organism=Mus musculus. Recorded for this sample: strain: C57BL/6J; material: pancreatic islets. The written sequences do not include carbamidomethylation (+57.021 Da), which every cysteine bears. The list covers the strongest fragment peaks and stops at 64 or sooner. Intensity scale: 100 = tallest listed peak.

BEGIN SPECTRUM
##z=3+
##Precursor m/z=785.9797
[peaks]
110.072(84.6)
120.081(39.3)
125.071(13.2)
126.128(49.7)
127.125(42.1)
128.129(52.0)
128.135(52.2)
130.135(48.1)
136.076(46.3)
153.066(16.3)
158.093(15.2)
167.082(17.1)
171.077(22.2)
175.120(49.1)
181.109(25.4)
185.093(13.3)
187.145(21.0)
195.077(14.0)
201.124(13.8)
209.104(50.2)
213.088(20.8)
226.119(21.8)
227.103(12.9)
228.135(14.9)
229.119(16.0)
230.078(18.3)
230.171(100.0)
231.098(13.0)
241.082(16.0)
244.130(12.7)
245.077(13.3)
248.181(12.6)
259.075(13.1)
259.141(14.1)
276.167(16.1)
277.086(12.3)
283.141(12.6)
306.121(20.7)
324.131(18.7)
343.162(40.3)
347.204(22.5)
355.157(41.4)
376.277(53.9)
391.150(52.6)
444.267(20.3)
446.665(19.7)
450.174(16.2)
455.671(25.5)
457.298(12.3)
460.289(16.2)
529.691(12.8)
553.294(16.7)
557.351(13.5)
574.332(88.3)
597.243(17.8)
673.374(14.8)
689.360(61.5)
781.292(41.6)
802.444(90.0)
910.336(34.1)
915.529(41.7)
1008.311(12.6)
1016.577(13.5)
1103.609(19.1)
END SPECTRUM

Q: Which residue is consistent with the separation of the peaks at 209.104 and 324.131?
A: Subtraction gives 115.027, which matches the residue mass of aspartate (D) (115.027).

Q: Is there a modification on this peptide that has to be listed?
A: Yes, the peptide has phosphorylation on S5, phosphorylation on S7 and oxidation on M10.

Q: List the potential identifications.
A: HADGS[Phospho]FS[Phospho]DEM[Oxidation]STILDNLATR
Match probability: 95%

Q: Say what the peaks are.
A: 110.072 -> H immonium, 120.081 -> F immonium, 158.093 -> y1-NH3, 175.120 -> y1, 181.109 -> a2, 209.104 -> b2, 259.141 -> y2-NH3, 276.167 -> y2, 306.121 -> b3-H2O, 324.131 -> b3, 343.162 -> LDN internal, 347.204 -> y3, 450.174 -> b5-H3PO4, 460.289 -> y4, 574.332 -> y5, 597.243 -> b6-H3PO4, 689.360 -> y6, 802.444 -> y7, 915.529 -> y8, 1008.311 -> b9-H3PO4, 1016.577 -> y9, 1103.609 -> y10

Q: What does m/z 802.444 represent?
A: mz=802.444; ion=y7; description=the last 7 residues (LDNLATR), charge 1+

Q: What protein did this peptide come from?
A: Pro-glucagon (Gcg, P55095), residues 146 to 165.

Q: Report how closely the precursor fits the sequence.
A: The error is +1.9 ppm relative to the theoretical m/z of 785.9782.

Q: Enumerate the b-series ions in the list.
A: b2 and b3.